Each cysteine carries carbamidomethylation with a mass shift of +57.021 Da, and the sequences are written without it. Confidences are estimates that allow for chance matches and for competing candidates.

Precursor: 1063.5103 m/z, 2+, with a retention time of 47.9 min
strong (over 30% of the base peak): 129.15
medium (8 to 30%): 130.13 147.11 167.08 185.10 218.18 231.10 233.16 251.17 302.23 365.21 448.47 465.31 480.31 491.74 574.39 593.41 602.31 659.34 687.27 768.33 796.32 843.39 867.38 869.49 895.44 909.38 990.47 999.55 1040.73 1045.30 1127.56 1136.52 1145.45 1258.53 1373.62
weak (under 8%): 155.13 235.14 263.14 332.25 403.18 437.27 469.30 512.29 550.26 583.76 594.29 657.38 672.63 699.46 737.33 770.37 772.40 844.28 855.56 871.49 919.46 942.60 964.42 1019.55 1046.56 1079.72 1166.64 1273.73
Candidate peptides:
* EMKPGFYHGHVSYLDFAK (99%)
Mods: none; Theoretical neutral mass: 2125.0091 Da; Precursor mass error: -1.5 ppm; Bond coverage: 10 of 17; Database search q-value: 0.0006; Organism: Homo sapiens; Residues the ladder does not order: E1-K3, P4-Y7, G9-H10, S12-Y13
Marked peaks: y1-H2O at 129.15, y1 at 147.11, y2 at 218.18, a2 at 233.16, y3 at 365.21, b4-NH3 at 469.30, y4 at 480.31, y5 at 593.41, y7 at 843.39, y7+i at 844.28, y15(2+) at 869.49, y8 at 942.60, b8 at 990.47, a9 at 1019.55, y10 at 1136.52, b10-H2O at 1166.64, y11 at 1273.73

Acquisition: organism=Homo sapiens. Proteomic profiling of nine commonly used hepatocellular carcinoma cell lines, with each cell line's digest fractionated by high-pH reversed-phase chromatography into six fractions and analysed by data-dependent LC-MS/MS. The aim is a proteome overview of the cell lines and a spectral library for DIA quantification. The runs here are the six fractions of one replicate of the HCCLM3 cell line. The sample: run type: fraction series; strain: HCCLM3; material: cultured cells; health: hepatocellular carcinoma; medium: DMEM with 10% fetal bovine serum; extract: whole-cell lysate tryptic peptides, high-pH reversed-phase fractionated; fraction: 6. Protease for the digest: trypsin. MS2 spectra: HCD, acquired on Q Exactive HF. Fragment tolerance: 0.5 m/z.